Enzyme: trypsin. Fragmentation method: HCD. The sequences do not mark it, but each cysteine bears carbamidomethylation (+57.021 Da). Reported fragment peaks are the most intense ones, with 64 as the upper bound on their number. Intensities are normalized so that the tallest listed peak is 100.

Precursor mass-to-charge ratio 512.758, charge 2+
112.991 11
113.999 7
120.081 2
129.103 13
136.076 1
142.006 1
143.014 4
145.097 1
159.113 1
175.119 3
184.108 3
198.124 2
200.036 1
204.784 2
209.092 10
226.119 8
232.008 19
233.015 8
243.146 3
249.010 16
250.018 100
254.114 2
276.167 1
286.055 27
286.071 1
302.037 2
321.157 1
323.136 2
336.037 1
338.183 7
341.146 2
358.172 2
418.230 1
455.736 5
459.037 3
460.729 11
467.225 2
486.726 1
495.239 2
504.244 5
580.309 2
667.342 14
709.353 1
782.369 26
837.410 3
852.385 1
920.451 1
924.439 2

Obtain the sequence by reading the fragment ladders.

The precursor at m/z 512.758, charge 2+, has a neutral mass of 1023.501 Da.

y ions: C-terminus first, starting mass water plus a proton (19.018):
y1 175.119: +156.101 = R
y2 338.183: +163.064 = Y
y3 467.225: +129.042 = E
y4 580.309: +113.084 = L/I
y5 667.342: +87.033 = S
y6 782.369: +115.027 = D
Between the last y ion and the whole peptide (MH+): 242.14 = a gap that fits E + L/I, or K + N (order open)

b-ion series, N-terminus onward, starting at 1.007 (a proton):
b2 243.146: +242.139 = a gap that fits E + L/I, or K + N (order open)
b3 358.172: +115.026 = D

Partial sequence: (242.139 Da)DSLEYR. L is written for L/I.

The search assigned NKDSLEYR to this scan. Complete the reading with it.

- NK: calculated 242.138, observed 242.139
Calculated mass 1023.499 Da; observed 1023.501 Da.

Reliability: confident
Annotated peaks: imm(Y) at 136.076 | y1 at 175.119 | b2-NH3 at 226.119 | b2 at 243.146 | y2-NH3 at 321.157 | y2 at 338.183 | b3-NH3 at 341.146 | b3 at 358.172 | y7 2+ at 455.736 | y3 at 467.225 | parent-NH3 2+ at 504.244 | y4 at 580.309 | y5 at 667.342 | y6 at 782.369